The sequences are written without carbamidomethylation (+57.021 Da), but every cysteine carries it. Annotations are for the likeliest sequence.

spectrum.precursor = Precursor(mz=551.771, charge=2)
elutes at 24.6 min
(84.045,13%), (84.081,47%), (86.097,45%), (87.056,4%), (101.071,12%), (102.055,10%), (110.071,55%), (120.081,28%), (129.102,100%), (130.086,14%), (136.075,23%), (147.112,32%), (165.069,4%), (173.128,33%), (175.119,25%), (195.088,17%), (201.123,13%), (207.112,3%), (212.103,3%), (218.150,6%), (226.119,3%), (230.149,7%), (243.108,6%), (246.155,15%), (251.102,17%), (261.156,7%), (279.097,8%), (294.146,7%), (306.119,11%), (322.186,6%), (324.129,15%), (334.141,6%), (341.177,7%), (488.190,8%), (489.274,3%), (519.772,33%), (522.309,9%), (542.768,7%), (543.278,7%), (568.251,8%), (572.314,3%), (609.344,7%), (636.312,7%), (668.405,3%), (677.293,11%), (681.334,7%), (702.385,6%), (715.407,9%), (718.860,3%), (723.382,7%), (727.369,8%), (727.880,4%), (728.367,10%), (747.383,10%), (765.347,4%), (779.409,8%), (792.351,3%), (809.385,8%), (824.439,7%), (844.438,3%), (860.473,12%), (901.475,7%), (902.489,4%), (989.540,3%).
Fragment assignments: E-H2O immonium = 84.045 | K-NH3 immonium = 84.081 | L/I immonium = 86.097 | Q immonium = 101.071 | E immonium = 102.055 | H immonium = 110.071 | F immonium = 120.081 | y1-H2O = 129.102 | y1-NH3 = 130.086 | y1 = 147.112 | b2 = 195.088 | y2-CH4SO = 230.149 | y2 = 294.146 | b3-H2O = 306.119 | b3 = 324.129 | precursor-CH4SO²⁺ = 519.772 | precursor-H2O²⁺ = 542.768 | b5 = 568.251 | b6 = 681.334 | y6-CH4SO = 715.407 | y6 = 779.409 | b7 = 809.385 | y8-CH4SO = 901.475
Ranked matches:
1. HGEPFLQM(+15.99)K 0.99
Modified residues: oxidation on M8 | Calculated mass: 1101.5277 Da | Explained intensity: 60% | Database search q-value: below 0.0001 | Observed mass: 1101.527 Da

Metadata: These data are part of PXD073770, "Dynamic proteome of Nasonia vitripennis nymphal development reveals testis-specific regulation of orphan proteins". This one is from Nasonia vitripennis. The sample was digested using trypsin. Mass spectrometer: Q Exactive HF.